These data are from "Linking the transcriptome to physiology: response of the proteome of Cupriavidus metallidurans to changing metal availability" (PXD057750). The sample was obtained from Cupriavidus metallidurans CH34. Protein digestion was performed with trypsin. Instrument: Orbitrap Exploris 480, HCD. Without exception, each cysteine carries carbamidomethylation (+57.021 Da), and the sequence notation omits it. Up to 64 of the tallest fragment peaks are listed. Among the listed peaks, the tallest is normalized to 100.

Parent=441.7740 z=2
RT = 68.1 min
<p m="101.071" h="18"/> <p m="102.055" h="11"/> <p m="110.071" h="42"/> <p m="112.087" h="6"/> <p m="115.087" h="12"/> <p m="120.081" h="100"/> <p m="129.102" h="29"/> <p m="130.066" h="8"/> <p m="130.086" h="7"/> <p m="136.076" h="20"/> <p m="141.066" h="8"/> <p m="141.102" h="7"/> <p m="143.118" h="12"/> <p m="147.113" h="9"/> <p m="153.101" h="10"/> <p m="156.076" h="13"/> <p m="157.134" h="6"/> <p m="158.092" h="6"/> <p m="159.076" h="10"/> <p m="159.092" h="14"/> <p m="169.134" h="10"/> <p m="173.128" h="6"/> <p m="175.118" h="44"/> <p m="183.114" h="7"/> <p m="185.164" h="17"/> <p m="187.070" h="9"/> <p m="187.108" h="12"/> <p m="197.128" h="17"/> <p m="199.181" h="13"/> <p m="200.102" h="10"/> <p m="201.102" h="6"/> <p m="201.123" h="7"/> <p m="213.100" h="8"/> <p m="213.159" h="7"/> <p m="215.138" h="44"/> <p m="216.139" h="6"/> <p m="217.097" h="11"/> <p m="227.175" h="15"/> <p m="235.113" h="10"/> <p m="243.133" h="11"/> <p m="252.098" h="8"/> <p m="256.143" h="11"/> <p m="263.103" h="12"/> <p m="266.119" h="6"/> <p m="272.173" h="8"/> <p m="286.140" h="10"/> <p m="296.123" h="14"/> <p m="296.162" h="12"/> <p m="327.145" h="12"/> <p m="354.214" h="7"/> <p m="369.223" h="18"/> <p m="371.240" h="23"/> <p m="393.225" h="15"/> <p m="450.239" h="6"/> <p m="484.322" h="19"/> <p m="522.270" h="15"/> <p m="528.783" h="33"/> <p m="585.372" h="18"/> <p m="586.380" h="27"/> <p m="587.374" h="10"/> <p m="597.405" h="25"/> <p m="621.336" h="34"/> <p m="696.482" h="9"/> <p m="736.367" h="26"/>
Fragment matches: 175.12 (y1 +R) | 371.24 (y3 +PV) | 484.32 (y4 +L) | 597.41 (y5 +L) | 696.48 (y6 +V) | 187.07 (b2 +AD) | 286.14 (b3 +V) | 158.09 (y1-NH3) | 354.21 (y3-NH3) | 159.08 (a2) | 112.09 (imm. R-NH3)
Call: ADVLLPVR, probability 99%
Elemental formula: C40H71N11O11 | Precursor mass error: -0.0 ppm | Intensity explained: 17% | Bonds covered: 5 of 7 | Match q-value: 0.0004 | Protein: Transcriptional regulator of the RpiR family (Rmet_4771, Q1LDZ3) | Position in protein: 226-233 | Stretches of unproven order: A1-D2, P6-V7